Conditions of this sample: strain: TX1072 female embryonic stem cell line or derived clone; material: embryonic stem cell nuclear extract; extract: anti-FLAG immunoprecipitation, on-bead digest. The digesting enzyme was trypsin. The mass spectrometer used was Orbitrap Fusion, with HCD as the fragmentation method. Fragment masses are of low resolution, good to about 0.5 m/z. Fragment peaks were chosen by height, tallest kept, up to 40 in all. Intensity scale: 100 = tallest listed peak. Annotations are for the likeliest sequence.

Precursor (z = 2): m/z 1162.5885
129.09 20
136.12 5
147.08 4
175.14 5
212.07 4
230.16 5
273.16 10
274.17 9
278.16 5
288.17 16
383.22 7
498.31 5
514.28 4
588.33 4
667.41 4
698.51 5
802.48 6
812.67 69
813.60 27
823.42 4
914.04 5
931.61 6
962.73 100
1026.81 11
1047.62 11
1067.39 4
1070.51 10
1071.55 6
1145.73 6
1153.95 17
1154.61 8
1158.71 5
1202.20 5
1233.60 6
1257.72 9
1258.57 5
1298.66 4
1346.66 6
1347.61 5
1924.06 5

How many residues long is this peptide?
21 amino acid residues.

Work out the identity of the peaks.
175.14 → y1
288.17 → y2
588.33 → y5
802.48 → y7
931.61 → y8
1158.71 → y10
1257.72 → y11
914.04 → y16++
1924.06 → y17
962.73 → y17++
1026.81 → y18++
273.16 → b3
498.31 → b5
823.42 → b8
1067.39 → b10
812.67 → b15++
383.22 → b4-H2O
1153.95 → p-H2O++
1258.57 → y11 M+1

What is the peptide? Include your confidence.
NGTKPPLDEDVNLETIANDLR
Estimated confidence: 0.99

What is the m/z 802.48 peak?
m/z 802.48 = y7; the last 7 residues (TIANDLR), charge 1+.

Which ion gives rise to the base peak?
You are looking at y17++ at m/z 962.73, which corresponds to the last 17 residues (PPLDEDVNLETIANDLR), charge 2+.

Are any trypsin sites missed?
The peptide contains none.